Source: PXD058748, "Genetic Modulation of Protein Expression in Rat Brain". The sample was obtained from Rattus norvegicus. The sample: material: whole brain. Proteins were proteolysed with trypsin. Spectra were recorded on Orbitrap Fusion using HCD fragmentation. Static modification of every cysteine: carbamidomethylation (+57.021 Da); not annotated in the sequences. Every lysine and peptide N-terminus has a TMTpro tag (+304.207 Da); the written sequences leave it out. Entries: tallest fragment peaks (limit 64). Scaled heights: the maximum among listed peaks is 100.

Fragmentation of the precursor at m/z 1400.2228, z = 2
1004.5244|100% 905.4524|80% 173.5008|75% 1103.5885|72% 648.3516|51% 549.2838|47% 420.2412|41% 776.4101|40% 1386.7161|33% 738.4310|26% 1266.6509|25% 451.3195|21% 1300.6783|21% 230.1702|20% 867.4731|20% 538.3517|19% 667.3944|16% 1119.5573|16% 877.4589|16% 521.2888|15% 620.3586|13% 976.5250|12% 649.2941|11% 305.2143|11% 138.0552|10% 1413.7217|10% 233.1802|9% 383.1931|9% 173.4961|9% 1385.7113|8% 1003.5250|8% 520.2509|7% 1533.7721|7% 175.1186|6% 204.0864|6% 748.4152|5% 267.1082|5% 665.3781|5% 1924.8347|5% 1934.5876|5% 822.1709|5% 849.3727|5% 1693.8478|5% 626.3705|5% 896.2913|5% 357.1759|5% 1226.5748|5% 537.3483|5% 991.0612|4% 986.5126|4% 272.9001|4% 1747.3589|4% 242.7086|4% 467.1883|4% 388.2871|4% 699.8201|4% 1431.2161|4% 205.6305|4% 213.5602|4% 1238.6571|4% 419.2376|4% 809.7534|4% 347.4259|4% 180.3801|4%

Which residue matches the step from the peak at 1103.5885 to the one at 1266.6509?
That is a gap of 163.0624, so it matches tyrosine (Y) (residue mass 163.0633).

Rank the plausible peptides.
{"DEVQEVVYFPAVDHEAESK": 0.99}

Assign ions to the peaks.
451.3195 (y1), 538.3517 (y2), 667.3944 (y3), 738.4310 (y4), 867.4731 (y5), 1119.5573 (y7), 1386.7161 (y10), 1533.7721 (y11), 420.2412 (b1), 549.2838 (b2), 648.3516 (b3), 776.4101 (b4), 905.4524 (b5), 1004.5244 (b6), 1103.5885 (b7), 1266.6509 (b8), 1413.7217 (b9), 986.5126 (b6-H2O), 521.2888 (a2), 620.3586 (a3), 748.4152 (a4), 877.4589 (a5), 976.5250 (a6), 1238.6571 (a8), 267.1082 (internal HE), 357.1759 (internal EVQ), 383.1931 (internal PAVD), 467.1883 (internal HEAE), 520.2509 (internal PAVDH), 649.2941 (internal PAVDHE), 305.2143 (whole tag)